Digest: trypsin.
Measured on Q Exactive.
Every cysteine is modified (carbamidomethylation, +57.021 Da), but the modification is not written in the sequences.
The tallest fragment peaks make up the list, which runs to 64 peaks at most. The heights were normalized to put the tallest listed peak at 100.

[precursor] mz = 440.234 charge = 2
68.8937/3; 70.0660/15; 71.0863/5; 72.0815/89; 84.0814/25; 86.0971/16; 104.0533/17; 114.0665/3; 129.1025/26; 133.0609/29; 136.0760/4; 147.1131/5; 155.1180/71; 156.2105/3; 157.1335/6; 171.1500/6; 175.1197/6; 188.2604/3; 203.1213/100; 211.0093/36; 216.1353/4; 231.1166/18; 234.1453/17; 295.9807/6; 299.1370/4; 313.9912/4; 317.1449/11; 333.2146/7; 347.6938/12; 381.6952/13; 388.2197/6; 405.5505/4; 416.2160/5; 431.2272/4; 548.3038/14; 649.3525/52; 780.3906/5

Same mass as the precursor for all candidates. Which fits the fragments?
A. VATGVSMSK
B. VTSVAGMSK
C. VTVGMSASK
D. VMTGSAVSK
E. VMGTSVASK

The answer is D.

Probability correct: 99%
Fragment matches:
- 147.1131: y1
- 234.1453: y2
- 333.2146: y3
- 548.3038: y6
- 649.3525: y7
- 780.3906: y8
- 231.1166: b2
- 129.1025: y1-H2O
- 216.1353: y2-H2O
- 381.6952: y8-H2O++
- 203.1213: a2
- 431.2272: p-H2O++
- 317.1449: TGSA internal
- 72.0815: immonium V
- 84.0814: immonium K-NH3
- 104.0533: immonium M